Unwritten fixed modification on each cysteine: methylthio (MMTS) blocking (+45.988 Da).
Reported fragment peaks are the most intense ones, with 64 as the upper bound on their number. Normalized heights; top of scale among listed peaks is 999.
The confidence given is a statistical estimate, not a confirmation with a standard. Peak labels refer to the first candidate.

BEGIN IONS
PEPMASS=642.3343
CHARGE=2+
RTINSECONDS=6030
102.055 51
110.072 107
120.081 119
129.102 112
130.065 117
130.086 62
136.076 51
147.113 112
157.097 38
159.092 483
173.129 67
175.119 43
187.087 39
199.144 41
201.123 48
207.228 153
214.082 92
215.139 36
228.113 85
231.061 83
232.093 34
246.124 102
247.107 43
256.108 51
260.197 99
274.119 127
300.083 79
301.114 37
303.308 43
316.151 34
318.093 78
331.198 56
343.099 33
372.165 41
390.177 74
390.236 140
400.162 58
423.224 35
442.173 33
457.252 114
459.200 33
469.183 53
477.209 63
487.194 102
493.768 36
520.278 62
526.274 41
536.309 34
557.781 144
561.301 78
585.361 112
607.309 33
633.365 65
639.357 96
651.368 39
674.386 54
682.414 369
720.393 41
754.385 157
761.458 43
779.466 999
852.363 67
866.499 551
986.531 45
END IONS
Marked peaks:
102.06	immonium E
129.10	y1-18
130.09	y1-17
147.11	y1
159.09	immonium W
214.08	b3-18
232.09	b3
246.12	internal SW-28
256.11	internal SW-18
260.20	y2
274.12	internal SW
390.24	y7(2+)
400.16	b4-18
423.22	internal PPVE
487.19	b5-18
520.28	internal PPPVE
536.31	internal PPVEI
561.30	y10-18(2+)
585.36	y5
633.37	internal PPPVEI
682.41	y6
761.46	y7-18
779.47	y7
866.50	y8
Hits:
- GSSWSPPPVEIK (99%)
Modifications: none
Formula: C59H90N14O18
Precursor error: -1.3 ppm
Protein match: Protein ELYS (Ahctf1, Q8CJF7)
Observed mass: 1282.654 Da

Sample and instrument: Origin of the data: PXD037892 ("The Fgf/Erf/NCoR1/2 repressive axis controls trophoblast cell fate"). The sample was obtained from Mus musculus. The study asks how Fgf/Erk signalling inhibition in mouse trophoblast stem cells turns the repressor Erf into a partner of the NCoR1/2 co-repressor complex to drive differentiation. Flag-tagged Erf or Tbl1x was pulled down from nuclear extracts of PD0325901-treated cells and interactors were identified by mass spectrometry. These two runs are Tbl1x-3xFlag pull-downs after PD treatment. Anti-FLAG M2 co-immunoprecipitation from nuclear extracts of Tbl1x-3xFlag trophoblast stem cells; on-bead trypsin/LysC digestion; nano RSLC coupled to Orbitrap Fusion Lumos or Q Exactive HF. Experimental condition: strain: TSGFP trophoblast stem cell line; material: trophoblast stem cells; genotype: Tbl1x-3xFlag overexpression; treatment: PD0325901; dose: 3 µM; extract: anti-FLAG co-immunoprecipitation of nuclear extract, on-bead digest; method: Q Exactive HF. The peptides result from digestion with trypsin. Fragmentation by HCD.